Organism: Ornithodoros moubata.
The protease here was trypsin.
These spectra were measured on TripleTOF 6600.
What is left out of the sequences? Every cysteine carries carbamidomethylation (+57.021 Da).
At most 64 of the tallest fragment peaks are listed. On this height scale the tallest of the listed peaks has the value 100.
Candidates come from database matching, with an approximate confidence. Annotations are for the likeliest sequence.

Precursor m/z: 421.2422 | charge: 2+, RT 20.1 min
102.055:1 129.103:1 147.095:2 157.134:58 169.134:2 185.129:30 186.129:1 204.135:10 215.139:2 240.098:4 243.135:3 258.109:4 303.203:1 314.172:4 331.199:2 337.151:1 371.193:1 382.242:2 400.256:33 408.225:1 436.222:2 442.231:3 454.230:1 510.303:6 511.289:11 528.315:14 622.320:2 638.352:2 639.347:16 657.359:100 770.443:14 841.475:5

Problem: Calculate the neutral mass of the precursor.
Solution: (m/z − 1.00728) × 2 = 840.470 Da.

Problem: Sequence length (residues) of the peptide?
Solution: 8 residues long.

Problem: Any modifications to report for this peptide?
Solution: No.

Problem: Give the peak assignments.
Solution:
204.135,y2
303.203,y3
400.256,y4
528.315,y5
657.359,y6
770.443,y7
185.129,b2
314.172,b3
442.231,b4
638.352,b6
129.103,y1-H2O
511.289,y5-NH3
639.347,y6-H2O
157.134,a2
841.475,precursor
215.139,LE-CO internal
240.098,EQ-H2O internal
243.135,LE internal
258.109,EQ internal
371.193,LEQ internal
454.230,EQPV internal
102.055,imm. E

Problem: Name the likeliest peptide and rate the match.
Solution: ALEQPVGK
Confidence: almost certain
Also possible: none close